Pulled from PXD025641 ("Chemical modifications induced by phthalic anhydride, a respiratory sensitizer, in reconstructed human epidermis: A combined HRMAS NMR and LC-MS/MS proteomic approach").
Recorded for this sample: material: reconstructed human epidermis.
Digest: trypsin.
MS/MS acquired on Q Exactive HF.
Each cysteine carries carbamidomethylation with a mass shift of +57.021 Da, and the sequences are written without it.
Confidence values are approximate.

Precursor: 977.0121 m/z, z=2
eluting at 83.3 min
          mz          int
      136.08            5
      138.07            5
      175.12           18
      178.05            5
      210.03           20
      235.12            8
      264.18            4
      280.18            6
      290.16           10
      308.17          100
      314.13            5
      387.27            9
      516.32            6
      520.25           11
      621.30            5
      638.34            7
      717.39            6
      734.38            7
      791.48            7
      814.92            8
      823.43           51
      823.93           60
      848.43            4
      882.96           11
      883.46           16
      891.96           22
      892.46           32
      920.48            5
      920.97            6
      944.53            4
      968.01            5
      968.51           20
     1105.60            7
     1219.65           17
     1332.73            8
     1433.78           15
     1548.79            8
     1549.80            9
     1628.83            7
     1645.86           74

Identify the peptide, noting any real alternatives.
LGHPDTLNQGEFKELVR (confidence 0.99)

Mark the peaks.
y1+ 175.12
HP internal 235.12
a3+ 280.18
b3-H2O+ 290.16
b3+ 308.17
PDT internal 314.13
y3+ 387.27
y4+ 516.32
b5+ 520.25
b6+ 621.30
y12++ 717.39
b7+ 734.38
y6+ 791.48
y14-NH3++ 814.92
y14++ 823.43
y14++ 13C 823.93
b8+ 848.43
y15-H2O++ 882.96
y15-NH3++ 883.46
y15++ 891.96
y15++ 13C 892.46
y16++ 920.48
p-H2O++ 968.01
p-NH3++ 968.51
y9+ 1105.60
y10+ 1219.65
y11+ 1332.73
y12+ 1433.78
y13+ 1548.79
y13+ 13C 1549.80
y14-NH3+ 1628.83
y14+ 1645.86

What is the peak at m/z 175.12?
m/z 175.12 corresponds to y1+, i.e. the last residue (R), charge 1+.

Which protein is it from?
Protein S100-A9 (S100A9, P06702), residues 26 to 42.

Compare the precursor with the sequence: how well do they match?
The m/z calculates to 977.0131, so the error is -1.0 ppm.